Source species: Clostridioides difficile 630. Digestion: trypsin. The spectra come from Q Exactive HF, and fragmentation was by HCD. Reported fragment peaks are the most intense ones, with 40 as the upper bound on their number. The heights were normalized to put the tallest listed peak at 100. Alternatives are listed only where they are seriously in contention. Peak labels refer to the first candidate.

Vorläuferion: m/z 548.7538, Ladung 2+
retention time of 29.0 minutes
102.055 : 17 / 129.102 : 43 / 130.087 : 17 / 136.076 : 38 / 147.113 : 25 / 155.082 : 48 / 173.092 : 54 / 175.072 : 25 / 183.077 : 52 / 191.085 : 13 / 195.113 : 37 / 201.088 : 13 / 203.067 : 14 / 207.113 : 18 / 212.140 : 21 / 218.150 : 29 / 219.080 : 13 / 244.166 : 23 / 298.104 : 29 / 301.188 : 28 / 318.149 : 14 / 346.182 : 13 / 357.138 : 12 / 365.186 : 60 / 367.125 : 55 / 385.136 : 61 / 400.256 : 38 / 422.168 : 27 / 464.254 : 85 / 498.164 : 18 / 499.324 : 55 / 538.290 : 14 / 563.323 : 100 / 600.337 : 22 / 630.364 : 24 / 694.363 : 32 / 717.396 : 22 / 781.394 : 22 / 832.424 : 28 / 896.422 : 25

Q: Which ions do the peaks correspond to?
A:
563.32 → y5
464.25 → y4
385.14 → b4-H2O
365.19 → y3
499.32 → y5-CH4SO
173.09 → a2
183.08 → b2-H2O
129.10 → y1-H2O
400.26 → y4-CH4SO
694.36 → y6
218.15 → y2
298.10 → b3-H2O
301.19 → y3-CH4SO
832.42 → y8-CH4SO
147.11 → y1
896.42 → y8
175.07 → int DS-CO
630.36 → y6-CH4SO
717.40 → y7-CH4SO
781.39 → y7
130.09 → y1-NH3
102.06 → a1
318.15 → int SMV
203.07 → int DS
346.18 → int VVM[Oxidation]
219.08 → int SM
201.09 → b2
191.09 → int SM-CO

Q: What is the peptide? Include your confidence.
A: EADSMVVM[Oxidation]AK, probability 99%

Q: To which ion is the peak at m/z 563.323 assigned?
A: At m/z 563.323: y5, corresponding to the last 5 residues (VVMAK), charge 1+.

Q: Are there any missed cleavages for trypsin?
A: None present.

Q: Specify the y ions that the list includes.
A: y1, y2, y3, y4, y5, y6, y7 and y8.

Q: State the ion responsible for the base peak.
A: The peak at m/z 563.323 is the ion y5, which here means the last 5 residues (VVMAK), charge 1+.